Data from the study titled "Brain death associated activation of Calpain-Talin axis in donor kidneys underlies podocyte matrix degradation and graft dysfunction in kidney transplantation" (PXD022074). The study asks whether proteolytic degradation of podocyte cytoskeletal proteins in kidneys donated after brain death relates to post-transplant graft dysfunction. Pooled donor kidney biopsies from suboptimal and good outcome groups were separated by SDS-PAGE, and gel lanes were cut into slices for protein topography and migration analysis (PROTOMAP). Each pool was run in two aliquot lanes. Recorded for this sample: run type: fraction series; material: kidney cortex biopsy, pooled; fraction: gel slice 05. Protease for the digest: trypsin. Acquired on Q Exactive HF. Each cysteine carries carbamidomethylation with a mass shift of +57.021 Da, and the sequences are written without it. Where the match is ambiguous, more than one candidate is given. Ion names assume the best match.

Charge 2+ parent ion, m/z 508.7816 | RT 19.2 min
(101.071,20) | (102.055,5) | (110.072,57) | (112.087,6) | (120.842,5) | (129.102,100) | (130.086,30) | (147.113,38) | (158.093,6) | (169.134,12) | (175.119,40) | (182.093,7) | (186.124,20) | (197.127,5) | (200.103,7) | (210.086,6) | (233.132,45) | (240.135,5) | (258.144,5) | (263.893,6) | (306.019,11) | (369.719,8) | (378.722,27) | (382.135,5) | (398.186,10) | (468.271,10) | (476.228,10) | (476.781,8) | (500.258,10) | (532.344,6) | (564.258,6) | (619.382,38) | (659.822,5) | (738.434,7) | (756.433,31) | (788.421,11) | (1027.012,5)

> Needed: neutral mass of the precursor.
The calculation (m/z − 1.00728) × 2 returns 1015.549 Da.

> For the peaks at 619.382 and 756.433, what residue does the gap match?
The residue matching the gap of 137.051 is histidine (H), residue mass 137.059.

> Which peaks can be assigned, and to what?
* 147.113 = y_1 +K
* 532.344 = y_5
* 619.382 = y_6 +S
* 756.433 = y_7 +H
* 378.722 = y_7++
* 398.186 = b_3 +M(+15.99)IH
* 129.102 = y_1-H2O
* 130.086 = y_1-NH3
* 738.434 = y_7-H2O
* 369.719 = y_7-H2O++
* 197.127 = b_2-CH4SO
* 233.132 = a_2
* 476.781 = p-CH4SO++
* 186.124 = int GK
* 240.135 = int LSG-H2O
* 258.144 = int LSG
* 110.072 = immonium H

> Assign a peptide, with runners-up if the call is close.
M(+15.99)IHSLSGKK, 98%

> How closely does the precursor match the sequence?
Since the calculated m/z is 508.7815, the error works out to +0.2 ppm.

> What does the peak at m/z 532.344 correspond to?
You are looking at y_5 at m/z 532.344, which corresponds to the last 5 residues (LSGKK), charge 1+.